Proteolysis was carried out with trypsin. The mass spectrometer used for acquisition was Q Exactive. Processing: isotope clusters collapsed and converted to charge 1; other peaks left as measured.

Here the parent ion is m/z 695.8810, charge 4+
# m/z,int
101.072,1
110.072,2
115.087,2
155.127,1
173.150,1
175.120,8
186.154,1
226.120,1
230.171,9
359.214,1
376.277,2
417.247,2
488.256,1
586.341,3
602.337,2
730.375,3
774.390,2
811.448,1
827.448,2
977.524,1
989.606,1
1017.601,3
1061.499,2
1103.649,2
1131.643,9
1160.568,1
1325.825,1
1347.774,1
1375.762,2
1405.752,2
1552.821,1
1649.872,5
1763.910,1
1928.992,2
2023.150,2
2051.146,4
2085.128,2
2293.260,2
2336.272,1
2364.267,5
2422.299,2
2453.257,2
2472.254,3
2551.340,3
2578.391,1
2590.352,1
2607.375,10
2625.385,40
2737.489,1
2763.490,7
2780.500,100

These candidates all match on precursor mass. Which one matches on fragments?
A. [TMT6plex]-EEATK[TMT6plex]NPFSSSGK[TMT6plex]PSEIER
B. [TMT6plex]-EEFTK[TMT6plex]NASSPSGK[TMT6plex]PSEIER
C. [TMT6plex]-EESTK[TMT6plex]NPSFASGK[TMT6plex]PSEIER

Answer: A
The number of matched b and y ions is 16 for A, 9 for B and 9 for C.

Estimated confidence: almost certain, 99%
Peaks accounted for: 175.120: y1, 230.171: whole tag, 359.214: b1, 417.247: y3, 488.256: b2, 730.375: y6, 989.606: a5, 1017.601: b5, 1103.649: a6, 1131.643: b6, 1347.774: a8, 1375.762: b8, 1405.752: y11, 1552.821: y12, 1649.872: y13, 1763.910: y14, 2023.150: a13, 2051.146: b13, 2293.260: y17, 2336.272: a16, 2364.267: b16, 2422.299: y18, 2780.500: p